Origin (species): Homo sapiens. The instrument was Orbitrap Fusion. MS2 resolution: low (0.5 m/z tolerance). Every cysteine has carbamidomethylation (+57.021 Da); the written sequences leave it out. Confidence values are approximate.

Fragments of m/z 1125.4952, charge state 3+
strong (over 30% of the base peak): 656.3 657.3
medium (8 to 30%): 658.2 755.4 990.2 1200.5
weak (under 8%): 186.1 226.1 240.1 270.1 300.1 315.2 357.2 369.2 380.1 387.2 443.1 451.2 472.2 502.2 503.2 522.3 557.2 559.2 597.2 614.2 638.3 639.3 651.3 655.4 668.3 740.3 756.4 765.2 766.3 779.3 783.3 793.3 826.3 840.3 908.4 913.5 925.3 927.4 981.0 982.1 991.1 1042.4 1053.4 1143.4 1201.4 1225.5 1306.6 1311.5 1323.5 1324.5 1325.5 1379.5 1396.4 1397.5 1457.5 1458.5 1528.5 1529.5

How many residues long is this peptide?
34 amino acid residues.

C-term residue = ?
Residue: lysine (K).

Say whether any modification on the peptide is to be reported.
Yes, this peptide carries a heavy SILAC label on K34.

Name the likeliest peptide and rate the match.
NAEQNGPVDGQGDNPGPQAAEQGTDTAVPSDSDK[+8.0142] [0.99]

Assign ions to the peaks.
b2 at 186.1 | y2 at 270.1 | b3 at 315.2 | y3 at 357.2 | b4 at 443.1 | y4 at 472.2 | b5 at 557.2 | y5 at 559.2 | b6-NH3 at 597.2 | b6 at 614.2 | y6-H2O at 638.3 | y6 at 656.3 | y6 M+1 at 657.3 | y7 at 755.4 | y7 M+1 at 756.4 | y8 at 826.3 | b9-NH3 at 908.4 | b9 at 925.3 | y9 at 927.4 | y20 2+ at 990.2 | y10 at 1042.4 | y11 at 1143.4 | y12 at 1200.5 | y12 M+1 at 1201.4 | y25 2+ at 1225.5

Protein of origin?
Heat shock 70 kDa protein 4 (HSPA4, P34932), residues 799 to 832.

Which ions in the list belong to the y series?
y2, y3, y4, y5, y6, y7, y8, y9, y10, y11, y12, y20 and y25.